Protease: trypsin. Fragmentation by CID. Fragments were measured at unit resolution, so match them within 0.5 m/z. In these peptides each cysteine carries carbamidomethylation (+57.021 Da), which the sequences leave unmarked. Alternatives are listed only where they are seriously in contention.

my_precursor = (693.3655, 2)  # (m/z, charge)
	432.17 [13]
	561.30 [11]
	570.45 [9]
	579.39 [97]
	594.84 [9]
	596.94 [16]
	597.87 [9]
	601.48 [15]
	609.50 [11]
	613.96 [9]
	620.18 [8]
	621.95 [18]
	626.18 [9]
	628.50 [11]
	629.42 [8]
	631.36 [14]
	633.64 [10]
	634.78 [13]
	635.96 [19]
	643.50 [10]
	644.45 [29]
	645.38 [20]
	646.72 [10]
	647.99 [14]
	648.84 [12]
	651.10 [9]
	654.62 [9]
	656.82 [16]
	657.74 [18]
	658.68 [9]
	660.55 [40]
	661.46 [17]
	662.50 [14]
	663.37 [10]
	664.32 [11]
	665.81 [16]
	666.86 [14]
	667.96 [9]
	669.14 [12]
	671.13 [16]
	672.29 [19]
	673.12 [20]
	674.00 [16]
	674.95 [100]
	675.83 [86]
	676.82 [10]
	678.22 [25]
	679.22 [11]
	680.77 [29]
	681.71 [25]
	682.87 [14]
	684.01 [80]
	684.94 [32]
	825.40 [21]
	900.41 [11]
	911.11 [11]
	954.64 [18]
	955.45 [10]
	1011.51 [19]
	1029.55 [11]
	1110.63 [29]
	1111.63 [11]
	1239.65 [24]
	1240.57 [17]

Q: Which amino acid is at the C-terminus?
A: Lysine (K).

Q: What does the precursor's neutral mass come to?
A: It is 1384.716 Da, since (m/z − 1.00728) × 2 gives that value.

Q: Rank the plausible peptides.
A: VETRPLEEGVEK
Estimated probability: 0.99

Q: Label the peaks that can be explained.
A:
432.17 → y(4)+
561.30 → y(5)+ +E
900.41 → y(8)+ +PLE
579.39 → y(10)++ +TR
825.40 → b(7)+
1011.51 → b(9)+ +EG
1110.63 → b(10)+ +V
1239.65 → b(11)+ +E
684.01 → prec-H2O++
1111.63 → b(10)+ 13C
1240.57 → b(11)+ 13C

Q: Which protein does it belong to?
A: ACT domain-containing protein (CHLRE_01g055453v5, A0A2K3E8D8), residues 67 to 78.

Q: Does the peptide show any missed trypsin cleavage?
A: Zero missed sites.